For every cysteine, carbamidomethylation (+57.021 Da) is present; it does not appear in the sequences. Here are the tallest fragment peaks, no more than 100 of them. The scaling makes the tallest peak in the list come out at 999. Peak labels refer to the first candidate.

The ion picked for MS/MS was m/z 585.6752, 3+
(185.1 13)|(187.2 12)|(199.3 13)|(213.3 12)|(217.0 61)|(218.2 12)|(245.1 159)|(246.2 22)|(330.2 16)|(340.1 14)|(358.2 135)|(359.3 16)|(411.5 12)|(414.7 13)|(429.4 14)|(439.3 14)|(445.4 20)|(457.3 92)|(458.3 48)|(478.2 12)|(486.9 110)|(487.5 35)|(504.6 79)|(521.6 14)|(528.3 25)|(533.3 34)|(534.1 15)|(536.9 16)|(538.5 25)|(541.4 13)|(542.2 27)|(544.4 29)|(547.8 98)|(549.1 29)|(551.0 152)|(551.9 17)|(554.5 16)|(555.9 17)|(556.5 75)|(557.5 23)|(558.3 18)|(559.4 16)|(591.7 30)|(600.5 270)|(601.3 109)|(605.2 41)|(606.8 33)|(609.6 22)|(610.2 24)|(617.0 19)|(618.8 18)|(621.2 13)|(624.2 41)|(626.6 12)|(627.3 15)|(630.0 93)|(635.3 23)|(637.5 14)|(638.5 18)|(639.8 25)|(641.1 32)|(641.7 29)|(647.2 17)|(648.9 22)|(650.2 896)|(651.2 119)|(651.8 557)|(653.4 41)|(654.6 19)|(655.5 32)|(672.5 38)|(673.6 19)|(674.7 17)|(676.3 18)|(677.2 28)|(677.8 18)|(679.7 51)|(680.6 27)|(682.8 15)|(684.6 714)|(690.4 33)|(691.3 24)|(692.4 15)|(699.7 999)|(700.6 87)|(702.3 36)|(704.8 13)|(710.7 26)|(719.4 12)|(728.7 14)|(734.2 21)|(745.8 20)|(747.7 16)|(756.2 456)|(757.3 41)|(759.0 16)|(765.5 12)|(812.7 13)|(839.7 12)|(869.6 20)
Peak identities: 217.0 (a(2)+), 245.1 (b(2)+), 358.2 (b(3)+), 359.3 (b(3)+ 13C), 445.4 (y(4)+), 457.3 (b(4)+), 486.9 (y(10)++), 528.3 (a(5)+), 544.4 (y(5)+), 547.8 (y(16)+++), 551.0 (y(11)++), 600.5 (y(12)++), 650.2 (y(13)++), 672.5 (y(7)+), 673.6 (y(7)+ 13C), 699.7 (y(14)++), 756.2 (y(15)++)
Candidate: DEIVVVQGSRAGVVKAK
Probability correct: 0.99
Also possible: nothing close
Chemical formula: C76H135N23O24
Monoisotopic mass: 1754.0050 Da
Backbone bonds with an ion: 10 of 16
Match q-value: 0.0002
Source protein: Vigilin 1 (vgl1, O59810)
Position in protein: 1261-1277
Neutral mass: 1754.004 Da
Order not shown by the fragments: G8-R10, A11-G12, V14-K17

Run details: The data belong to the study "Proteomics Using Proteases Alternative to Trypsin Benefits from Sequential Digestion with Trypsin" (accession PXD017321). Sample origin: Schizosaccharomyces pombe OY26. Sample details: strain: oy26; material: whole cell lysate; extract: in-gel digest with AspN. Protease for the digest: Asp-N. Fragmentation: CID; instrument: LTQ Orbitrap Elite. MS2 resolution: low (0.5 m/z tolerance).